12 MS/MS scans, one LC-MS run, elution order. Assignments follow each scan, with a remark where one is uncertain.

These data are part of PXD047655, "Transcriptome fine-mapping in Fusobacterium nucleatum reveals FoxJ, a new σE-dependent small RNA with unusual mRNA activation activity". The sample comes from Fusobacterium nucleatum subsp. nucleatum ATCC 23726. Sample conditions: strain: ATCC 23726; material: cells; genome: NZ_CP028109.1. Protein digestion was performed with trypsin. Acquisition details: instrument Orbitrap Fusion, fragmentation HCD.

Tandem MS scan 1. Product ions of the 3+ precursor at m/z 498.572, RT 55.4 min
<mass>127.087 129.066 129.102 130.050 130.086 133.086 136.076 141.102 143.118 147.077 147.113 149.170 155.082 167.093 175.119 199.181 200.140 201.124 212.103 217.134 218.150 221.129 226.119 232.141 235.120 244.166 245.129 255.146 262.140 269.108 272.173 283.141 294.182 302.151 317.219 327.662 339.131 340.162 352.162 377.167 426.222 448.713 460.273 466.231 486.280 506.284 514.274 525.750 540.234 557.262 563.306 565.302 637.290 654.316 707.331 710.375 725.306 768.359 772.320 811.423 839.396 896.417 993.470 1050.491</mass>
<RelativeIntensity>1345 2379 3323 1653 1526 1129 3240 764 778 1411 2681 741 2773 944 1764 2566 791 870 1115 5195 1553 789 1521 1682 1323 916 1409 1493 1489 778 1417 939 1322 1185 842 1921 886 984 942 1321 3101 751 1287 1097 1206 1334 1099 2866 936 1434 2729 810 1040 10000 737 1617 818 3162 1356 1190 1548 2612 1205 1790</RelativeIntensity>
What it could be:
1. AGAPFGPGANPMH[Carbamidomethyl]GR | more likely than not
Observed mass: 1492.694 Da
Marked peaks:
* 129.066 = b2
* 175.119 = y1
* 212.103 = internal-GPG
* 226.119 = internal-GAP
* 232.141 = y2
* 283.141 = internal-ANP
* 302.151 = internal-PFG
* 327.662 = y5(2+)
* 340.162 = internal-PGAN
* 426.222 = y3
* 448.713 = y8(2+)
* 525.750 = y10(2+)
* 540.234 = y4-17
* 557.262 = y4
* 637.290 = y5-17
* 654.316 = y5
* 768.359 = y6
* 839.396 = y7
* 896.417 = y8
* 993.470 = y9
* 1050.491 = y10

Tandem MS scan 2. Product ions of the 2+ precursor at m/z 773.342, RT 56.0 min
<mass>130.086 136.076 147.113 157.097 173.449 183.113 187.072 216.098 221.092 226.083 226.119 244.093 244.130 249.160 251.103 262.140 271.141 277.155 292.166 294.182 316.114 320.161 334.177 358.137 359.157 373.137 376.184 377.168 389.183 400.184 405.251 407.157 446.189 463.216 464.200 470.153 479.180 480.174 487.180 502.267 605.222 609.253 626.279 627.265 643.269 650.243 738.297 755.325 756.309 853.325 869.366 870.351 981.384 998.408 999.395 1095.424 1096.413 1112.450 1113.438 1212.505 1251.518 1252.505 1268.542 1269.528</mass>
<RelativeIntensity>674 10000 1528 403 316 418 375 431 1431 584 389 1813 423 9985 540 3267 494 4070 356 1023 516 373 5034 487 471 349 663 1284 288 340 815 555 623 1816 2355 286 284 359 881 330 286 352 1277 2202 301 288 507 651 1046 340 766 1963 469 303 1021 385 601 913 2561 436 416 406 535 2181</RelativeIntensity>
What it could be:
1. LYGVNENEYSN[Deamidated]DK | highly likely
2. LYGVNEN[Deamidated]EYSNDK | less likely
Same sequence; the site is what is uncertain.
PTMs: deamidation on N11
Observed mass: 1544.669 Da
Marked peaks (top candidate):
* 130.086 = y1-17
* 136.076 = immonium Y
* 147.113 = y1
* 157.097 = internal-GV
* 216.098 = internal-NE-28
* 221.092 = internal-YG
* 226.083 = internal-NE-18
* 244.093 = internal-NE
* 244.130 = y2-18
* 249.160 = a2
* 251.103 = internal-YS
* 262.140 = y2
* 271.141 = internal-GVN
* 277.155 = b2
* 320.161 = internal-YGV
* 334.177 = b3
* 358.137 = internal-NEN
* 359.157 = y3-18
* 373.137 = internal-ENE
* 377.168 = y3
* 400.184 = internal-GVNE
* 407.157 = internal-NEY
* 446.189 = y4-18
* 464.200 = y4
* 487.180 = internal-NENE
* 609.253 = y5-18
* 627.265 = y5
* 738.297 = y6-18
* 756.309 = y6
* 853.325 = y7-17
* 870.351 = y7
* 981.384 = y8-18
* 999.395 = y8
* 1095.424 = y9-18
* 1096.413 = y9-17
* 1113.438 = y9
* 1212.505 = y10
* 1251.518 = y11-18
* 1252.505 = y11-17
* 1269.528 = y11

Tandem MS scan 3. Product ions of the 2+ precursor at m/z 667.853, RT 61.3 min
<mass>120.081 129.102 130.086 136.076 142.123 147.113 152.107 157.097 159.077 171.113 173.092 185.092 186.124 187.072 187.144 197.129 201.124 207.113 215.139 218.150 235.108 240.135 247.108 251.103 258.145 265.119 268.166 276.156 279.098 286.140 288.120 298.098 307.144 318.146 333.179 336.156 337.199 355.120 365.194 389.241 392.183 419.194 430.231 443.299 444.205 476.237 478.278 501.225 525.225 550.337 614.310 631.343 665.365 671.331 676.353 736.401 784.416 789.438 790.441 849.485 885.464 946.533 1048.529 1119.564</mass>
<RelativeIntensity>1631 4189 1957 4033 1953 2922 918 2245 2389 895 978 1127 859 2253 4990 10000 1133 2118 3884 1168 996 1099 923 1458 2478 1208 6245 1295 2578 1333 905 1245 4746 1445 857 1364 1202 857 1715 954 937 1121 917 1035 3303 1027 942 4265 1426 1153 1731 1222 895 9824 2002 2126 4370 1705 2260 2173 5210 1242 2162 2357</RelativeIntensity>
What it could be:
1. LTAYTIGLGHC[Carbamidomethyl]K as its M+1 isotope | almost certain
PTMs: carbamidomethylation on C11
Observed mass: 1333.691 Da (M+1 peak)
Marked peaks:
* 129.102 = y1-18
* 130.086 = y1-17
* 136.076 = immonium Y
* 147.113 = y1
* 171.113 = internal-IG
* 173.092 = internal-TA
* 187.144 = a2
* 197.129 = b2-18
* 207.113 = internal-AY-28
* 215.139 = b2
* 235.108 = internal-AY
* 247.108 = internal-YT-18
* 265.119 = internal-YT
* 268.166 = b3-18
* 298.098 = internal-HC[Carbamidomethyl]
* 307.144 = y2
* 318.146 = internal-TAY-18
* 336.156 = internal-TAY
* 355.120 = internal-GHC[Carbamidomethyl]
* 365.194 = internal-GLGH
* 444.205 = y3
* 501.225 = y4
* 614.310 = y5
* 671.331 = y6
* 784.416 = y7
* 885.464 = y8
* 1048.529 = y9
* 1119.564 = y10

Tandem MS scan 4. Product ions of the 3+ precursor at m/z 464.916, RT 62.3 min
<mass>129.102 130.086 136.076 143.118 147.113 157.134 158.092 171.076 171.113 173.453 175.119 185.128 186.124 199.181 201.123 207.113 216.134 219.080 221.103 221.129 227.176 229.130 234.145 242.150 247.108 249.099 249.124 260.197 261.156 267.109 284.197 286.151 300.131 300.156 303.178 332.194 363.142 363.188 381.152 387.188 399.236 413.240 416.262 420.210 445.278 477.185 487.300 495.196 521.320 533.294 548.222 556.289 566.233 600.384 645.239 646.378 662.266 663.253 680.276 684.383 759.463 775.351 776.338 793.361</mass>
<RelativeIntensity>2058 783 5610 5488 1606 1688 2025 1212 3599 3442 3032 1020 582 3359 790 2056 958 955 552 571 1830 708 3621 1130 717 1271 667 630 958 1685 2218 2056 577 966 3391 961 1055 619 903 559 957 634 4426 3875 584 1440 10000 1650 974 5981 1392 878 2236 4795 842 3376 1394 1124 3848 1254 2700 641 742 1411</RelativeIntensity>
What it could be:
1. EHNNANILALGAR | almost certain
PTMs: none
Observed mass: 1391.726 Da
Marked peaks:
* 143.118 = internal-LG-28
* 157.134 = internal-LA-28
* 158.092 = y1-17
* 171.113 = internal-LG
* 175.119 = y1
* 185.128 = internal-LA
* 199.181 = internal-IL-28
* 227.176 = internal-IL
* 229.130 = y2-17
* 242.150 = internal-ALG
* 249.099 = b2-18
* 267.109 = b2
* 286.151 = y3-17
* 300.131 = internal-NNA
* 303.178 = y3
* 363.142 = b3-18
* 381.152 = b3
* 399.236 = y4-17
* 416.262 = y4
* 477.185 = b4-18
* 487.300 = y5
* 495.196 = b4
* 548.222 = b5-18
* 566.233 = b5
* 600.384 = y6
* 662.266 = b6-18
* 663.253 = b6-17
* 680.276 = b6
* 775.351 = b7-18
* 776.338 = b7-17
* 793.361 = b7

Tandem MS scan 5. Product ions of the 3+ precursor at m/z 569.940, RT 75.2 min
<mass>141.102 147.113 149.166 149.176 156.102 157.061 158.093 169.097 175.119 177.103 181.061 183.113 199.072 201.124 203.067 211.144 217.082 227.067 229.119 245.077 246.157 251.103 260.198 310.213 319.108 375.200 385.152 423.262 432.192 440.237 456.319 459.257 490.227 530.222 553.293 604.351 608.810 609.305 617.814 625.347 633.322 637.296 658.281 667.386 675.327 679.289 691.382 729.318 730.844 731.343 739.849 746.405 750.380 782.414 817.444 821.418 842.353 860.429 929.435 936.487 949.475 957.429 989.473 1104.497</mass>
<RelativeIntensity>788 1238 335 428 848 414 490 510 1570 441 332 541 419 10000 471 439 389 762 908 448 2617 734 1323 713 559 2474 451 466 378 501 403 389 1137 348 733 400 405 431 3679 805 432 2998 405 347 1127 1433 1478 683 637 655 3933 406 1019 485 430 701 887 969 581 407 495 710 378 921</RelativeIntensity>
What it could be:
1. DIEDERQAIFDEAR as its M+1 isotope | almost certain
PTMs: none
Observed mass: 1706.798 Da (M+1 peak)
Marked peaks:
* 158.093 = y1-17
* 175.119 = y1
* 201.124 = a2
* 217.082 = internal-ED-28
* 227.067 = internal-ED-18
* 229.119 = b2
* 245.077 = internal-ED
* 246.157 = y2
* 375.200 = y3
* 490.227 = y4
* 530.222 = internal-EDER
* 553.293 = y9(2+)
* 608.810 = y10-18(2+)
* 617.814 = y10(2+)
* 637.296 = y5
* 675.327 = y11(2+)
* 730.844 = y12-18(2+)
* 731.343 = y12-18(2+) iso1
* 739.849 = y12(2+)
* 750.380 = y6
* 821.418 = y7
* 929.435 = a8
* 949.475 = y8
* 957.429 = b8

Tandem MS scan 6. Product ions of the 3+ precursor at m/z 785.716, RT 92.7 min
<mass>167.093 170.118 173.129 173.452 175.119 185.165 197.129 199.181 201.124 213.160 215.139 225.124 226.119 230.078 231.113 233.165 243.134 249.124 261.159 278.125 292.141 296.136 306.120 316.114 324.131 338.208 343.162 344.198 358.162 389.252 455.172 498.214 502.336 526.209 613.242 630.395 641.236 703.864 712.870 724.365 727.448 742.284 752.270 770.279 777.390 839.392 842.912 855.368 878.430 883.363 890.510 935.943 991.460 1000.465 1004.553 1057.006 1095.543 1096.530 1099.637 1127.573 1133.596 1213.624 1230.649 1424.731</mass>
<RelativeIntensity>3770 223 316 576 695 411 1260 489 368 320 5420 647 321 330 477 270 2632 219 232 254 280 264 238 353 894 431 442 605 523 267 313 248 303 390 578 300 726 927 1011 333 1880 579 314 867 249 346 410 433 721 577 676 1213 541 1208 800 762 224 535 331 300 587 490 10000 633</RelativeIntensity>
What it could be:
1. ELLEDAMEH[Carbamidomethyl]PENYPQLTIR | highly likely
PTMs: carbamidomethylation on H9
Observed mass: 2354.126 Da
Marked peaks:
* 175.119 = y1
* 215.139 = a2
* 225.124 = b2-18
* 226.119 = internal-PQ
* 243.134 = b2
* 292.141 = internal-H[Carbamidomethyl]P
* 296.136 = internal-EH[Carbamidomethyl]-28
* 306.120 = internal-EH[Carbamidomethyl]-18
* 316.114 = internal-EDA
* 324.131 = internal-EH[Carbamidomethyl]
* 338.208 = b3-18
* 358.162 = internal-LED
* 389.252 = y3
* 455.172 = internal-MEH[Carbamidomethyl]
* 502.336 = y4
* 526.209 = internal-AMEH[Carbamidomethyl]
* 630.395 = y5
* 703.864 = y11-18(2+)
* 712.870 = y11(2+)
* 727.448 = y6
* 777.390 = y12(2+)
* 842.912 = y13(2+)
* 878.430 = y14(2+)
* 890.510 = y7
* 935.943 = y15(2+)
* 991.460 = y16-18(2+)
* 1000.465 = y16(2+)
* 1004.553 = y8
* 1057.006 = y17(2+)
* 1133.596 = y9
* 1213.624 = y10-17
* 1230.649 = y10
* 1424.731 = y11

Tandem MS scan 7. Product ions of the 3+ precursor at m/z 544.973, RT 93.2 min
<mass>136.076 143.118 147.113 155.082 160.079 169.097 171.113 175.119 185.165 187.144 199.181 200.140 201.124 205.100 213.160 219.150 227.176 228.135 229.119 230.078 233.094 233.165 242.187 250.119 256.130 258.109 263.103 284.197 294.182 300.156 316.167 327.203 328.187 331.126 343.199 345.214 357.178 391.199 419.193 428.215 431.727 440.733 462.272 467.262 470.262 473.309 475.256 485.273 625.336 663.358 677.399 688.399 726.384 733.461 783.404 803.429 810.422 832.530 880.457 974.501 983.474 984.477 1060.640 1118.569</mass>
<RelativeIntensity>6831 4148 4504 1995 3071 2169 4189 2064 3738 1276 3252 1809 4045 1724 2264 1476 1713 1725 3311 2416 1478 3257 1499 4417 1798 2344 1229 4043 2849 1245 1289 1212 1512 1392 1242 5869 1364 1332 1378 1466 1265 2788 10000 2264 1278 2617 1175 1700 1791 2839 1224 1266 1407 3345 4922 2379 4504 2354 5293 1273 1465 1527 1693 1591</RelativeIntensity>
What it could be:
1. AVIVAEGIPGTYPAFK | more likely than not
2. AIVVAEGIPGTYPAFK | less likely
More than one sequence is compatible with the scan.
Observed mass: 1631.897 Da
Marked peaks (top candidate):
* 136.076 = immonium Y
* 143.118 = a2
* 147.113 = y1
* 171.113 = b2
* 256.130 = internal-PGT
* 258.109 = internal-AEG
* 284.197 = b3
* 294.182 = y2
* 300.156 = internal-VAE
* 316.167 = internal-PAF
* 357.178 = internal-VAEG
* 419.193 = internal-PGTY
* 431.727 = y8-18(2+)
* 440.733 = y8(2+)
* 462.272 = y4
* 625.336 = y5
* 726.384 = y6
* 783.404 = y7
* 880.457 = y8

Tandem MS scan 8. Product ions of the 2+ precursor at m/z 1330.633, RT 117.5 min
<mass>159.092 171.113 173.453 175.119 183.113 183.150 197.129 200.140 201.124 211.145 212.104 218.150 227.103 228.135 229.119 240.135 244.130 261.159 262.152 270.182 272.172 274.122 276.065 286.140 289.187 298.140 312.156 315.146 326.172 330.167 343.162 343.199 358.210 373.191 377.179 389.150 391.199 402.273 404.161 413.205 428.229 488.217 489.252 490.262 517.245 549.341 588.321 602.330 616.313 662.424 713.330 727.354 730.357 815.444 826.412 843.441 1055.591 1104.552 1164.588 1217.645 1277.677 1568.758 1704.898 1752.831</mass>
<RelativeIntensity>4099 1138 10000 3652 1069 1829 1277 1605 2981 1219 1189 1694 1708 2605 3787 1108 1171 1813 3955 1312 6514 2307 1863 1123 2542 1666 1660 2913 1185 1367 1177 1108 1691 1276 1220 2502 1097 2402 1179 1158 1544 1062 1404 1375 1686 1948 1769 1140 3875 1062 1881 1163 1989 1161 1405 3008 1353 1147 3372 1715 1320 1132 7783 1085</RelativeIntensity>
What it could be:
1. KDC[Carbamidomethyl]LVNIGGFLC[Carbamidomethyl]M[Oxidation]NDEDLFLAAK as its M+1 isotope | highly likely
PTMs: carbamidomethylation on C3, carbamidomethylation on C12 and oxidation on M13
Observed mass: 2659.251 Da (M+1 peak)
Marked peaks:
* 200.140 = y2-18
* 201.124 = y2-17
* 218.150 = y2
* 227.103 = b2-17
* 228.135 = internal-IGG
* 244.130 = b2
* 289.187 = y3
* 373.191 = internal-C[Carbamidomethyl]LV
* 389.150 = internal-DC[Carbamidomethyl]L
* 402.273 = y4
* 404.161 = b3
* 488.217 = internal-DC[Carbamidomethyl]LV
* 489.252 = a4
* 517.245 = b4
* 549.341 = y5
* 588.321 = a5
* 616.313 = b5
* 662.424 = y6
* 713.330 = b6-17
* 730.357 = b6
* 815.444 = a7
* 826.412 = b7-17
* 843.441 = b7
* 1104.552 = b10
* 1217.645 = b11
* 1752.831 = y16-64

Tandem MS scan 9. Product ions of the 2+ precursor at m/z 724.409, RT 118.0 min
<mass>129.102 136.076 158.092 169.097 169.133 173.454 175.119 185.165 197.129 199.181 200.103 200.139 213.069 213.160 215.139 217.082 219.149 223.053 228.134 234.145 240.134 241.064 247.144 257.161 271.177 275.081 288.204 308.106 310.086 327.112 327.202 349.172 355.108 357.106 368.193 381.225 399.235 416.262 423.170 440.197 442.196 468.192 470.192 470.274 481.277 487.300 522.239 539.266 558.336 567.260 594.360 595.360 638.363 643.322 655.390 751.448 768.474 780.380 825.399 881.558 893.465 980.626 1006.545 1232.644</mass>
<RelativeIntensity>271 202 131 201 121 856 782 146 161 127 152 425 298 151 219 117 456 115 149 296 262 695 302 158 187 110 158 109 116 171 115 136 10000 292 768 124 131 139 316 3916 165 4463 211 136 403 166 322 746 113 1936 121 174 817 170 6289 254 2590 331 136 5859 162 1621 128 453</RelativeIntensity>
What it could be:
1. C[Pyro-carbamidomethyl]PNLVLLPAAQIR | more likely than not
Observed mass: 1446.803 Da
Marked peaks:
* 158.092 = y1-17
* 169.097 = internal-PA
* 175.119 = y1
* 185.165 = internal-LV-28
* 200.103 = internal-AQ
* 200.139 = internal-NL-28
* 213.069 = a2
* 213.160 = internal-LV
* 223.053 = b2-18
* 228.134 = internal-NL
* 240.134 = internal-PAA
* 241.064 = b2
* 271.177 = y2-17
* 288.204 = y2
* 327.112 = a3
* 327.202 = internal-NLV
* 355.108 = b3
* 368.193 = internal-PAAQ
* 399.235 = y3-17
* 416.262 = y3
* 440.197 = a4
* 468.192 = b4
* 470.274 = y4-17
* 481.277 = internal-PAAQI
* 487.300 = y4
* 539.266 = a5
* 558.336 = y5
* 567.260 = b5
* 638.363 = y6-17
* 655.390 = y6
* 751.448 = y7-17
* 768.474 = y7
* 881.558 = y8
* 980.626 = y9

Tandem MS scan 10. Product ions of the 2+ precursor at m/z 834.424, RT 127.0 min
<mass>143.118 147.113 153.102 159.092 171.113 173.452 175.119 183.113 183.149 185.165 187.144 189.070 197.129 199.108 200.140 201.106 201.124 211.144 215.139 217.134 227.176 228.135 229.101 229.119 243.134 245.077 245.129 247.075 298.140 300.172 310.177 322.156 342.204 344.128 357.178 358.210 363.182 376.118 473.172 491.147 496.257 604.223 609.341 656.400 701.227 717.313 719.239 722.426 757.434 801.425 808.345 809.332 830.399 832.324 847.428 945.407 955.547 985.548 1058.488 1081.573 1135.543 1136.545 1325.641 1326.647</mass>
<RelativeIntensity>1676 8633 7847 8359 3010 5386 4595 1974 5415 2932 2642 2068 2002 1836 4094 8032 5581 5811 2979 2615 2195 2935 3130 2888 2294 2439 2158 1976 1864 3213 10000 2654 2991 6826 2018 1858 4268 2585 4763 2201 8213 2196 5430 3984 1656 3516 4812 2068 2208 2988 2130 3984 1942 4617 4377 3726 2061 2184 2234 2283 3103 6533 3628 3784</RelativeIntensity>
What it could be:
1. IPMDEMDLLLWYK as its M+1 isotope | highly likely
PTMs: none
Observed mass: 1666.833 Da (M+1 peak)
Marked peaks:
* 147.113 = y1
* 159.092 = immonium W
* 183.149 = a2
* 211.144 = b2
* 310.177 = y2
* 342.204 = internal-DLL
* 344.128 = internal-PMD
* 376.118 = internal-MDE
* 473.172 = internal-PMDE
* 491.147 = internal-DEMD
* 496.257 = y3
* 609.341 = y4
* 719.239 = internal-PMDEMD
* 722.426 = y5
* 832.324 = b7
* 945.407 = b8
* 1058.488 = b9
* 1081.573 = y8
* 1325.641 = y10
* 1326.647 = y10 iso1

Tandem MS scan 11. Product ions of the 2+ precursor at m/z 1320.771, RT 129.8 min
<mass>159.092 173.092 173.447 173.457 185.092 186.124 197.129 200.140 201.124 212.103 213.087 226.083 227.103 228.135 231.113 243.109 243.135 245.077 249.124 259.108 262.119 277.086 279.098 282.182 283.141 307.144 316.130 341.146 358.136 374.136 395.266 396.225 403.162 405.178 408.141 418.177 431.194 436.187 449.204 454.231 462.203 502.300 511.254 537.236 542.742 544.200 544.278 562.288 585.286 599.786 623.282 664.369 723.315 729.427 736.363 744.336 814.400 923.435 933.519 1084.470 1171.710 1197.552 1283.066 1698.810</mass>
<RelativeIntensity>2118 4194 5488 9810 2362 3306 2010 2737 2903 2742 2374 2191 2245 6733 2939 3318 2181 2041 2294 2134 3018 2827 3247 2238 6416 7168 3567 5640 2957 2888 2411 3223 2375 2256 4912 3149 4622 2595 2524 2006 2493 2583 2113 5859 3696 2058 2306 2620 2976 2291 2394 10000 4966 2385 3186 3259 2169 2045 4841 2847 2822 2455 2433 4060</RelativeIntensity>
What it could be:
1. AGALTISEIIELEKPAIIIPYGSIK as its M+1 isotope | about even
Observed mass: 2639.527 Da (M+1 peak)
Marked peaks:
* 396.225 = b5-18
* 664.369 = y6
* 1171.710 = y11

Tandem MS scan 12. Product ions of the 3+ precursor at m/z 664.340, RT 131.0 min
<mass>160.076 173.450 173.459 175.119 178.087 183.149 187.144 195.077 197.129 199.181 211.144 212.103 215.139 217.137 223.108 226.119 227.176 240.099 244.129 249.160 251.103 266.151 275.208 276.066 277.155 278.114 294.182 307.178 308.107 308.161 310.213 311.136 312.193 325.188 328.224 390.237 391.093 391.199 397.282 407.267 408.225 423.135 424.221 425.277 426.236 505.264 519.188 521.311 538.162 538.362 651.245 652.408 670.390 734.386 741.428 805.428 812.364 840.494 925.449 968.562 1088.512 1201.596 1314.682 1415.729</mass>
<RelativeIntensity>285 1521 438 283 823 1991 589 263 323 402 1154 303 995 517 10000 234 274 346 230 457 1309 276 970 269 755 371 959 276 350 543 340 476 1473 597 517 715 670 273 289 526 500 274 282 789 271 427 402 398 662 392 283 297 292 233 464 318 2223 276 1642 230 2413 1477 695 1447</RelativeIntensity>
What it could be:
1. SYNPITLLYLFC[Carbamidomethyl]DDKK as its M+1 isotope | almost certain
PTMs: carbamidomethylation on C12
Observed mass: 1989.998 Da (M+1 peak)
Marked peaks:
* 183.149 = internal-PI-28
* 187.144 = internal-IT-28
* 197.129 = internal-IT-18
* 199.181 = internal-LL-28
* 211.144 = internal-PI
* 212.103 = internal-NP
* 215.139 = internal-IT
* 223.108 = a2
* 227.176 = internal-LL
* 244.129 = y4-18(2+)
* 249.160 = internal-LY-28
* 251.103 = b2
* 275.208 = y2
* 276.066 = internal-C[Carbamidomethyl]D
* 277.155 = internal-LY
* 278.114 = internal-YN
* 294.182 = internal-PIT-18
* 308.107 = internal-FC[Carbamidomethyl]
* 310.213 = internal-ITL-18
* 312.193 = internal-PIT
* 325.188 = internal-NPI
* 328.224 = internal-ITL
* 390.237 = y3
* 391.093 = internal-C[Carbamidomethyl]DD
* 423.135 = internal-FC[Carbamidomethyl]D
* 424.221 = internal-YLF
* 425.277 = internal-PITL
* 426.236 = internal-NPIT
* 505.264 = y4
* 519.188 = internal-C[Carbamidomethyl]DDK
* 538.162 = internal-FC[Carbamidomethyl]DD
* 538.362 = internal-PITLL
* 812.364 = y6
* 925.449 = y7
* 1088.512 = y8
* 1201.596 = y9
* 1314.682 = y10
* 1415.729 = y11